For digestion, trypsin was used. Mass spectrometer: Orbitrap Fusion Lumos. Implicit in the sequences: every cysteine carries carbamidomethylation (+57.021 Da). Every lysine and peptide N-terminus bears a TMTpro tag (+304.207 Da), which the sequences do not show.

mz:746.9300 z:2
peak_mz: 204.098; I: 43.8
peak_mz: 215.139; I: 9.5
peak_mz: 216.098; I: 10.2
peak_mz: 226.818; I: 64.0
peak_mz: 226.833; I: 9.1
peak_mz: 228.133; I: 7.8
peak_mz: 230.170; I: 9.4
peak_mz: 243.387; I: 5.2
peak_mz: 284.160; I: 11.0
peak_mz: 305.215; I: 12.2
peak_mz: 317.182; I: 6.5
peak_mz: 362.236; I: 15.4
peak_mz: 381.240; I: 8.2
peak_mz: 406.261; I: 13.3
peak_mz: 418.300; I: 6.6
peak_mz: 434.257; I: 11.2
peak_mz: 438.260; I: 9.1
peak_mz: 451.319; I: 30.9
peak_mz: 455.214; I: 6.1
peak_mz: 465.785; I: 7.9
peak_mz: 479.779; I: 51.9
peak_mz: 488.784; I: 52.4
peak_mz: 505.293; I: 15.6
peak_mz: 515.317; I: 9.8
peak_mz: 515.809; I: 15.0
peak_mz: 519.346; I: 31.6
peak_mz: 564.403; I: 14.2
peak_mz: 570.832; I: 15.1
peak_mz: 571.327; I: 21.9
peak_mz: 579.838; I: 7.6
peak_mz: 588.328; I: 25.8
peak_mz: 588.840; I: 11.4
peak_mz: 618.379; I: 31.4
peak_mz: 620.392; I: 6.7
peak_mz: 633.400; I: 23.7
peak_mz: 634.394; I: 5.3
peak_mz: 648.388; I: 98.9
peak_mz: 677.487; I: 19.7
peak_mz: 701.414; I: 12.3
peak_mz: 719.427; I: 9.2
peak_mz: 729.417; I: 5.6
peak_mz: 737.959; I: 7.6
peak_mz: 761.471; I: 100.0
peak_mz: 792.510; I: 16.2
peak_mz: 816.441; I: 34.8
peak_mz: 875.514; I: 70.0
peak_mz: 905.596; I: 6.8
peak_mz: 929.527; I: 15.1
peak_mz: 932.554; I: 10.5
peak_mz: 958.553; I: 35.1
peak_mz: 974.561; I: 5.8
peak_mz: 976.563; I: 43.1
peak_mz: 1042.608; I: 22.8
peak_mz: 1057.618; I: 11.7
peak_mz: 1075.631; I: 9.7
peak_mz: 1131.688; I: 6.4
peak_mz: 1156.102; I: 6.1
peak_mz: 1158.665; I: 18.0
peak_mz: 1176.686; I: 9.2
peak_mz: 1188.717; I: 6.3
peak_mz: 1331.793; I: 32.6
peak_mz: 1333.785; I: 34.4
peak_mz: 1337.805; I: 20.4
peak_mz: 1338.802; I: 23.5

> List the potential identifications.
TIELNTVTLGQ
Match confidence: almost certain

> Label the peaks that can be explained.
y2 (204.098) | whole tag (305.215) | y3 (317.182) | b1 (406.261) | b2 (519.346) | a3 (620.392) | b3 (648.388) | b4 (761.471) | b5 (875.514) | b6-H2O (958.553) | b6 (976.563) | b7-H2O (1057.618) | b7 (1075.631) | b8-H2O (1158.665) | b8 (1176.686)

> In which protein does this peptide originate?
Uncharacterized protein (Bd3708, Q6MH50), residues 162 to 172.

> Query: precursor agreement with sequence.
The calculated m/z comes out at 746.9307, for an error of -1.0 ppm.

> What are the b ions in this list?
b1, b2, b3, b4, b5, b6, b7 and b8.